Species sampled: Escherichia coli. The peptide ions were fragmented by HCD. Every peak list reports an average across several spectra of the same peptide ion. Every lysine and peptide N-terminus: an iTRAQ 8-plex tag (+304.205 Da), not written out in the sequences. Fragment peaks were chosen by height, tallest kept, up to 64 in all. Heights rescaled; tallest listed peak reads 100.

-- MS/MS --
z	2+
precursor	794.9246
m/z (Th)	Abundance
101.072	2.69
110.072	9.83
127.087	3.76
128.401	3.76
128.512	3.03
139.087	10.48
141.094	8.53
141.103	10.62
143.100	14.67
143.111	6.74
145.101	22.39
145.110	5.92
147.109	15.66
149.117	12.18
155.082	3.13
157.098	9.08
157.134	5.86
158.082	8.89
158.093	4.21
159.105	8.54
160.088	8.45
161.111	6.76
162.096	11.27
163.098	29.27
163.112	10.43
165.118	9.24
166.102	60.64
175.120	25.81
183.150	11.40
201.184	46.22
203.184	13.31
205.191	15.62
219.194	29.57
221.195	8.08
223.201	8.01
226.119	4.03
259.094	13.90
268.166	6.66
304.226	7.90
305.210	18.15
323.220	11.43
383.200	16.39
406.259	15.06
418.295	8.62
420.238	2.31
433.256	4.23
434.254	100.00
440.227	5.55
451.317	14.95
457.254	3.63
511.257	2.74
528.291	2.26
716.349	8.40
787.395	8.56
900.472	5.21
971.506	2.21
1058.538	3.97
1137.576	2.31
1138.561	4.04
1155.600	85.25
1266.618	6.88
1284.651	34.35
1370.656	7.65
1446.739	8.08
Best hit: EPSALAGMAGPQR
Match confidence: very high, 99%
Modifications: only the fixed ones | Formula: C60[13C]7H113N20[15N]O21S | Monoisotopic mass: 1587.8346 Da | From protein: D-serine dehydratase (dsdA, P00926) | Location: 384-396 | Order not fixed by the main ion series: G7-M8, G10-Q12
Peak assignments: 101.072 -> imm(Q) | 158.093 -> y1-NH3 | 175.120 -> y1 | 226.119 -> AGP internal | 305.210 -> cleaved tag | 383.200 -> y3-NH3 | 406.259 -> a1 | 434.254 -> b1 | 440.227 -> y4-NH3 | 457.254 -> y4 | 511.257 -> y5-NH3 | 528.291 -> y5 | 716.349 -> y7 | 787.395 -> y8 | 900.472 -> y9 | 971.506 -> y10 | 1058.538 -> y11 | 1137.576 -> y12-H2O | 1138.561 -> y12-NH3 | 1155.600 -> y12